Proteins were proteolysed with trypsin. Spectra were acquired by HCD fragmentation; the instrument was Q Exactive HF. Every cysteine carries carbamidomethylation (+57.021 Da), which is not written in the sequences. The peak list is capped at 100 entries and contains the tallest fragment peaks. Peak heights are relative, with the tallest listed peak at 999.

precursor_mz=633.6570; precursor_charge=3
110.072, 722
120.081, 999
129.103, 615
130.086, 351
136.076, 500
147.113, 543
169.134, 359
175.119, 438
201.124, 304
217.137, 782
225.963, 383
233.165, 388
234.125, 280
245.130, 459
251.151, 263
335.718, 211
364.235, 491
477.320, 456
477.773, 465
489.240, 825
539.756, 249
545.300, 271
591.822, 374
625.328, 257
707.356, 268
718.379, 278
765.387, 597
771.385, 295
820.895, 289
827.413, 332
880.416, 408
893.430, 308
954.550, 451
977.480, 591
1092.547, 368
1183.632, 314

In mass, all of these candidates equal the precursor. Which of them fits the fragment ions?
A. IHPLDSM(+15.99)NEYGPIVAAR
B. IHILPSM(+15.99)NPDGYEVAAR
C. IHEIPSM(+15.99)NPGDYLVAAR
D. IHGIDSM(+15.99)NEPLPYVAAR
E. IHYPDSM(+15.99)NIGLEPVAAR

Option: B; peptide: IHILPSM(+15.99)NPDGYEVAAR. The counts of b and y ions that match are 4 for A, 11 for B, 4 for C, 4 for D and 4 for E.

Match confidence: good
Fragment annotation:
110.072  imm H
136.076  imm Y
175.119  y1
251.151  b2
364.235  b3
477.320  b4
489.240  y9²⁺
545.300  y5
765.387  y7
827.413  b15²⁺
880.416  y8
893.430  y16²⁺
977.480  y9